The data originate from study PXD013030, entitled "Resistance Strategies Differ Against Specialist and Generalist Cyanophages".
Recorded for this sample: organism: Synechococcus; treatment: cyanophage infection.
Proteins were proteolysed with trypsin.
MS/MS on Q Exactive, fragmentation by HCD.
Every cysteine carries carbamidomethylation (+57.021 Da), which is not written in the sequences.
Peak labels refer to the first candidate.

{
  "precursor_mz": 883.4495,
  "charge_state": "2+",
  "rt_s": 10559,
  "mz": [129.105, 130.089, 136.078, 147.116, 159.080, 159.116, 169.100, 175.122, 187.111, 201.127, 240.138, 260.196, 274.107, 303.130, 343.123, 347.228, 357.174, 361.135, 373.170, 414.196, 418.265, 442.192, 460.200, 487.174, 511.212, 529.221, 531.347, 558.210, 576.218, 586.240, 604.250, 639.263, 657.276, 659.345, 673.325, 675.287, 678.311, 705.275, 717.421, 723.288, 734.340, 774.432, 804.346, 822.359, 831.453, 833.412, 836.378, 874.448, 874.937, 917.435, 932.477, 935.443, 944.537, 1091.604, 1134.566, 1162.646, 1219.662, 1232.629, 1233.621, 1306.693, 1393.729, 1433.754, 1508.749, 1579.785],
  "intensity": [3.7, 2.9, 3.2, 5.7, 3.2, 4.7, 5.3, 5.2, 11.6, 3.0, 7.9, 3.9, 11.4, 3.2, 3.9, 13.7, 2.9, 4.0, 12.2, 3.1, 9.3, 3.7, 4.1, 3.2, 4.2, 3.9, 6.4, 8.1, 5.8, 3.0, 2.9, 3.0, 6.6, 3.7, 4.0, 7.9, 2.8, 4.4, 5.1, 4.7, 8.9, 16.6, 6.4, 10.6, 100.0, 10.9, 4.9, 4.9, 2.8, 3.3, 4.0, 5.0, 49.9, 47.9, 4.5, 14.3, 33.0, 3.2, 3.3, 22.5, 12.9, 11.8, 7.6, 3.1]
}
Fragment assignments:
- 260.196: y2 +LK
- 347.228: y3 +S
- 418.265: y4 +A
- 531.347: y5 +L
- 774.432: y8 +GGE
- 831.453: y9 +G
- 944.537: y10 +I
- 1091.604: y11 +F
- 1162.646: y12 +A
- 1219.662: y13 +G
- 1306.693: y14 +S
- 1393.729: y15 +S
- 1508.749: y16 +D
- 1579.785: y17 +A
- 373.170: b4
- 460.200: b5 +S
- 604.250: b7 +SG
- 675.287: b8 +A
- 822.359: b9 +F
- 935.443: b10 +I
- 442.192: b5-H2O
- 529.221: b6-H2O
- 586.240: b7-H2O
- 657.276: b8-H2O
- 804.346: b9-H2O
- 917.435: b10-H2O
- 874.448: parent-H2O++
- 874.937: parent-NH3++
- 303.130: internal-SSGA
- 357.174: internal-GGEL
- 361.135: internal-SADS
Proposed peptides:
1) VSADSSGAFIGGGELASLK	0.99
Mods: none; Chemical formula: C76H124N20O28; Mass error: -2.8 ppm; Explained intensity: 71%; Bonds covered: 14 of 18; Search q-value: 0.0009; Stretches of unproven order: V1-S2, G12-E14, L18-K19